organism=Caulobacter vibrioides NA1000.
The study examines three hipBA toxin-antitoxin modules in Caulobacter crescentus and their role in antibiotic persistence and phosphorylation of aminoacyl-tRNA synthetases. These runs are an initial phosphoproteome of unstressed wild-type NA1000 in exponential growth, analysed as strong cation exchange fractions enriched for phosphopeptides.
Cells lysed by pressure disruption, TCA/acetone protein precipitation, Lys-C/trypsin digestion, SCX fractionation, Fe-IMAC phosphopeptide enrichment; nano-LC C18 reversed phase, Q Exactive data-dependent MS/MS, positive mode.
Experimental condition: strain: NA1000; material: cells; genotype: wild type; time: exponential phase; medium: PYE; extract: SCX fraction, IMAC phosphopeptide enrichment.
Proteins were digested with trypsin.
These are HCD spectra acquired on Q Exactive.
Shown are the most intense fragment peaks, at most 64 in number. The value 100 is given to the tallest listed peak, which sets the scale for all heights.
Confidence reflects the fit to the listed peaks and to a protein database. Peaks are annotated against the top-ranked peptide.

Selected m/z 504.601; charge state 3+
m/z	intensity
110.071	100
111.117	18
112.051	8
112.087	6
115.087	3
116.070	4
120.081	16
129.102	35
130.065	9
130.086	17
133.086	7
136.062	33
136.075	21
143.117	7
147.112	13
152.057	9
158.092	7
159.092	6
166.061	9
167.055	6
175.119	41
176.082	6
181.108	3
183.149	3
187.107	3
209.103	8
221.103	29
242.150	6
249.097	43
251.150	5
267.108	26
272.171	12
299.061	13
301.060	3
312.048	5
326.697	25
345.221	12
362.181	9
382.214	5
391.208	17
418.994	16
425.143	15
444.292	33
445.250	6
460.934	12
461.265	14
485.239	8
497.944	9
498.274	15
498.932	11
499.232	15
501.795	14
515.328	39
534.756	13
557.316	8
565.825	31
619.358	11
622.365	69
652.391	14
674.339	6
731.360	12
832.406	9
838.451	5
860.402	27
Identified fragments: 110.071: immonium H, 249.097: EH-H2O internal, 175.119: y1, 515.328: y5, 444.292: y4, 860.402: b7, 267.108: EH internal, 326.697: y6²⁺, 136.075: immonium Y, 391.208: b3, 499.232: b8²⁺, 652.391: y6, 534.756: b9²⁺, 731.360: b6, 345.221: y3, 832.406: a7, 209.103: HA internal, 158.092: y1-NH3, 242.150: AVA internal, 112.087: immonium R-NH3, 159.092: immonium W, 674.339: b5, 838.451: y8, 382.214: y7-H2O²⁺, 181.108: HA-CO internal
Top hit: RYAPWGEHAVAVR (99%)
Modified residues: none; Molecular formula: C69H102N22O17; Calculated mass: 1510.7793 Da; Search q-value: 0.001; Taxon: Caulobacter vibrioides; Observed mass: 1510.781 Da; Stretches of unproven order: R1-A3, P4-W5, A11-V12